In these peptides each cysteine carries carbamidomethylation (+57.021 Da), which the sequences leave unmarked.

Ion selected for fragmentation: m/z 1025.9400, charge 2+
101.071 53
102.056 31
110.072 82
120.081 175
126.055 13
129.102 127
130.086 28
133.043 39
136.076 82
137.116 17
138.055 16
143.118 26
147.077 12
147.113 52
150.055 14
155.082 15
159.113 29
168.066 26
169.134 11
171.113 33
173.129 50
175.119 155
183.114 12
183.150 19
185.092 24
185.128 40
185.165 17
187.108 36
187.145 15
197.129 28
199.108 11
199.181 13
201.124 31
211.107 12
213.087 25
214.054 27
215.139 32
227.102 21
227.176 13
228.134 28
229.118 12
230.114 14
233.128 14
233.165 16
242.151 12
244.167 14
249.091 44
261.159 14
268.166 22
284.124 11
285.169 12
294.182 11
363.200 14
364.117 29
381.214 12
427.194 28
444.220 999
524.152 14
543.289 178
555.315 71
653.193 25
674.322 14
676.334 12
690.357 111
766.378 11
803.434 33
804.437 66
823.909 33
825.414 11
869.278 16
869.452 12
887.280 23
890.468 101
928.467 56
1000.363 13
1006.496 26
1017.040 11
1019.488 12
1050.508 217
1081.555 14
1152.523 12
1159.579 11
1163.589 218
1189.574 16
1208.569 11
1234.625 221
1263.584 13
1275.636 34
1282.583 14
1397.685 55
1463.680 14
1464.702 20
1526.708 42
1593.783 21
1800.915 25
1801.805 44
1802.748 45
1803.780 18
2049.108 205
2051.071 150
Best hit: TM(+15.99)DCEYALCSLFVPGDR selected as M+1
Match confidence: 99%
Competing matches: none in contention
Modifications: oxidation on M2
Backbone bonds with an ion: 13 of 16
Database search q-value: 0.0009
Precursor neutral mass: 2049.865 Da (M+1 peak)
Residues the ladder does not order: T1-M2, P14-D16
Matched peaks: 102.056 (immonium E) | 120.081 (immonium F) | 133.043 (immonium C(cam)) | 136.076 (immonium Y) | 155.082 (internal PG) | 169.134 (internal VP-28) | 173.129 (internal SL-28) | 175.119 (y1) | 183.114 (internal SL-18) | 185.092 (b2-64) | 185.128 (internal AL) | 197.129 (internal VP) | 201.124 (internal SL) | 233.165 (internal LF-28) | 249.091 (b2) | 261.159 (internal LF) | 364.117 (b3) | 427.194 (y4-17) | 444.220 (y4) | 524.152 (b4) | 543.289 (y5) | 653.193 (b5) | 690.357 (y6) | 803.434 (y7) | 804.437 (y7 13C) | 869.278 (b7-18) | 887.280 (b7) | 890.468 (y8) | 1000.363 (b8) | 1050.508 (y9) | 1163.589 (y10) | 1234.625 (y11) | 1397.685 (y12) | 1526.708 (y13) | 1801.805 (y15)

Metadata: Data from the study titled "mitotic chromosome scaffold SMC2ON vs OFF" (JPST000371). Sample species: Gallus gallus. The study compares the protein composition of mitotic chromosome scaffolds from chicken cells with the condensin subunit SMC2 switched on or off. It uses SILAC labelling so that both conditions are mixed and quantified within the same runs. Conditions of this sample: material: mitotic chromosome scaffold; silac mix: SMC2 on versus SMC2 off. Protease used: trypsin. Spectra from LTQ Orbitrap Velos.